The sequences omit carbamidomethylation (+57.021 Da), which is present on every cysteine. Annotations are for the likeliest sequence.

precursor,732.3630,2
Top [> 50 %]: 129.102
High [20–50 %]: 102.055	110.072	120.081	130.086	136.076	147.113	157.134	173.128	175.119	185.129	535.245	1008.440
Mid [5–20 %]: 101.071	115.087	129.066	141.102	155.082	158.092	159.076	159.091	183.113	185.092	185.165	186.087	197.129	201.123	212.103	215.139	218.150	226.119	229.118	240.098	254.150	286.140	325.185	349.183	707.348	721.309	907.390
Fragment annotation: Imm-E = 102.055, a2 = 157.134, y1-NH3 = 158.092, Imm-W = 159.091, y1 = 175.119, b2 = 185.129, b4-H2O = 325.185, y3 = 349.183, y5 = 535.245, y7 = 721.309, y8 = 907.390, y9 = 1008.440
Hits: {"LAASITWADGESSR": 0.99}
Calculated mass: 1462.7052 Da
Error: +4.3 ppm
Matched intensity: 33%
Backbone bonds with an ion: 7 of 13
Taxon: Homo sapiens
Observed mass: 1462.711 Da
Order taken from the database: L1-A2, A3-I5, A8-D9, G10-E11

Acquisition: Source species: Homo sapiens. The sample: strain: HUVEC (primary human umbilical vein endothelial cells); material: endothelial cells; treatment: interleukin 1-beta; extract: cytoplasmic fraction; method: Q Exactive, data-dependent acquisition, label-free. Digestion protease: trypsin. Ion dissociation was performed by HCD.